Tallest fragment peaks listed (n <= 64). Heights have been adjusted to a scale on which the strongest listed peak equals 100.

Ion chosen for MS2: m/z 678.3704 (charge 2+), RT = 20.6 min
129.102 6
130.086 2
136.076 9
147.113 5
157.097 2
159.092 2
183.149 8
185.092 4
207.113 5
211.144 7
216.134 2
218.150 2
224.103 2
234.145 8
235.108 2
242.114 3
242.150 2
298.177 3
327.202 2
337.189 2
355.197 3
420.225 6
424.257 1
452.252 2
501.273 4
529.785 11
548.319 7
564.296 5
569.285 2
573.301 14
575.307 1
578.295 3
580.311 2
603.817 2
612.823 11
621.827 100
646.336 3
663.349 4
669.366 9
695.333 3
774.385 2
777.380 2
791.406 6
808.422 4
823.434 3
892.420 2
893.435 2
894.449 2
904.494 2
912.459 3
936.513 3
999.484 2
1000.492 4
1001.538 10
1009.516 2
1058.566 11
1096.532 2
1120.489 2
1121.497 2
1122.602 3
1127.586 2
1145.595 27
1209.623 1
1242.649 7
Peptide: IPSGPIQDKWSK - secure
Molecular formula: C62H98N16O18
Mass error: +1.3 ppm
From protein: succinate dehydrogenase (Amuc_0985, B2UQS9)
Position in protein: 15-26
Measured neutral mass: 1354.726 Da
Order not shown by the fragments: none
Assigned peaks:
621.827: y11++
1145.595: y10
573.301: y10++
529.785: y9++
1058.566: y9
612.823: y11-H2O++
1001.538: y8
669.366: parent-H2O++
234.145: y2
183.149: a2
548.319: y4
1242.649: y11
211.144: b2
420.225: y3
129.102: y1-H2O
791.406: y6
564.296: y10-H2O++
147.113: y1
663.349: y5
185.092: PS internal
808.422: b8
501.273: y8++
242.114: PSG internal
355.197: b4
936.513: b9
298.177: b3
1122.602: b10
157.097: PS-CO internal
1127.586: y10-H2O
452.252: b5
224.103: PSG-H2O internal
130.086: y1-NH3
242.150: IQ internal
216.134: y2-H2O
904.494: y7
580.311: PSGPIQ internal
159.092: Imm-W
327.202: a4
337.189: b4-H2O
774.385: y6-NH3
1209.623: b11
424.257: a5
Another precursor seems to contribute: YANNDMADLEAK [z=2] - y2 218.150, b2 235.108, y5 575.307, y6 646.336, y7 777.380, y10 1120.489

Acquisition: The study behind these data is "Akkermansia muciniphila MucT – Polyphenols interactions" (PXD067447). Biological source: Akkermansia muciniphila ATCC BAA-835. The sample: strain: MucT (ATCC BAA-835); material: cells; medium: basal medium; treatment: vehicle control; time: 12 h. Peptides were generated by digestion with trypsin. Acquired on Orbitrap Exploris 480 with HCD.